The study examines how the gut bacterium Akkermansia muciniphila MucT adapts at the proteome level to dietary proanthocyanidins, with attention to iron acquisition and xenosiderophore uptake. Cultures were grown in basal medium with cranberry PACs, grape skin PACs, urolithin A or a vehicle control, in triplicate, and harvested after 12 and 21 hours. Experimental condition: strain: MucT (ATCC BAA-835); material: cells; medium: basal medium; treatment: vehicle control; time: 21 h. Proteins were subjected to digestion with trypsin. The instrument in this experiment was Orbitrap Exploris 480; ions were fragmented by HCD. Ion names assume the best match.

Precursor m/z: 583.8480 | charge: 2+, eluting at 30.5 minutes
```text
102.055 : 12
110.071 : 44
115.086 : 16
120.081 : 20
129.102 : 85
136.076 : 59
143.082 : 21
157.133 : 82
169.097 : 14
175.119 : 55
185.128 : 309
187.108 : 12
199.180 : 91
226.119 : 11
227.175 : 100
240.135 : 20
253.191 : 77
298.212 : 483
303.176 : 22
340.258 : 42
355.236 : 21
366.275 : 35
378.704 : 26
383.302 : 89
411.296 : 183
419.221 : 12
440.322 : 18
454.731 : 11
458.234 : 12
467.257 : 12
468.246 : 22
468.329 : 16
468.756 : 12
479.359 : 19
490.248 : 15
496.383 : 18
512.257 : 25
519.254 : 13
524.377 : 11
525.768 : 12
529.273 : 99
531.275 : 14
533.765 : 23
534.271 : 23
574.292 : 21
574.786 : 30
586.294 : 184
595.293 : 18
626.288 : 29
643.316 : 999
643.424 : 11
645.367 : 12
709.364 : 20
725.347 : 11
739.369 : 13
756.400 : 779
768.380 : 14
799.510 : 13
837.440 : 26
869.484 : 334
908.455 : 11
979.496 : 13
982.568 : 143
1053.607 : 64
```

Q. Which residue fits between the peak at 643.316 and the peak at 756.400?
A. The difference is 113.084, which corresponds to leucine or isoleucine (L/I), residue mass 113.084.

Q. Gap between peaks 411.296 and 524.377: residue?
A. gap=113.081; residue=leucine or isoleucine (L/I); residue mass=113.084

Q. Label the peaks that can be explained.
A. 175.12 y1 +R; 529.27 y5; 586.29 y6 +G; 643.32 y7 +G; 756.40 y8 +L; 378.70 y8²⁺; 869.48 y9 +L; 982.57 y10 +L; 1053.61 y11 +A; 185.13 b2 +IA; 298.21 b3 +L; 411.30 b4 +L; 524.38 b5 +L; 626.29 y7-NH3; 739.37 y8-NH3; 157.13 a2; 383.30 a4; 496.38 a5; 199.18 int(LL-CO); 226.12 int(PGA); 227.18 int(LL); 340.26 int(LLL); 102.06 imm. E

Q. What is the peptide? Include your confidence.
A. IALLLGGPGAER
Match probability: 99%

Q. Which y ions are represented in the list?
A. y1, y5, y6, y7, y8, y9, y10 and y11.

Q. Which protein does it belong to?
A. D-alanine--D-alanine ligase (ddl, B2UPW3), residues 10 to 21.

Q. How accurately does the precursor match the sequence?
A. Calc. m/z 583.8482, error -0.4 ppm.